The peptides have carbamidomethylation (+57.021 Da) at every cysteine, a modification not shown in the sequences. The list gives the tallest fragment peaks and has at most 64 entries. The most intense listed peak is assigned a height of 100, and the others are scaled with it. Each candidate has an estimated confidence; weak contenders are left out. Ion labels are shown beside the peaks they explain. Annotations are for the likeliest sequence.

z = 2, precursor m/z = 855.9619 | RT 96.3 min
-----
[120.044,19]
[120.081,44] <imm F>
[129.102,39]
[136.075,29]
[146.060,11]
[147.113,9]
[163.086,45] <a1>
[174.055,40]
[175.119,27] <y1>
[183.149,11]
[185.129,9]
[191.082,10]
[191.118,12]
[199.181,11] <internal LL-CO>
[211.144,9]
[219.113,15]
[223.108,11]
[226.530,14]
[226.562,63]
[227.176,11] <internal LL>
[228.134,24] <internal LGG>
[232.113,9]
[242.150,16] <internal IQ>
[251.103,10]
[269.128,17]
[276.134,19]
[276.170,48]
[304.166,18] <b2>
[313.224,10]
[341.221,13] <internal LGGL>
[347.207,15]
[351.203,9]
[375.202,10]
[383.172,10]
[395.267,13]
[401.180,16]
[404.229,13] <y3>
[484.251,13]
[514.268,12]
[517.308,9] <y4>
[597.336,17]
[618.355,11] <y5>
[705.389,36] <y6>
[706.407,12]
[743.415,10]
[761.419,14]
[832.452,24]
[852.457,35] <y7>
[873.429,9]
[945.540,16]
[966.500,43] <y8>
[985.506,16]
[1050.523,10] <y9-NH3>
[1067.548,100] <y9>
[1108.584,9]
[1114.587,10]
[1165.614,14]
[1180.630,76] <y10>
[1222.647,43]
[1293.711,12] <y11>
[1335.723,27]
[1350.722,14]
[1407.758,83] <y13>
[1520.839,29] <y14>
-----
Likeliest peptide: W(+3.99)LGGLLTNFSTIQTR
Match confidence: 90%
Other candidates: none
PTMs: oxidation to kynurenine on W1 | Calculated monoisotopic mass: 1709.9101 Da | Bond coverage: 12 of 14 | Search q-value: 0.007 | Measured neutral mass: 1709.909 Da

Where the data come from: Derived from Fervidobacterium pennivorans DSM 9078. Sample details: strain: DSM 9078; genome: CP003260. The peptides come from proteins digested with trypsin. MS used: Orbitrap Exploris 480.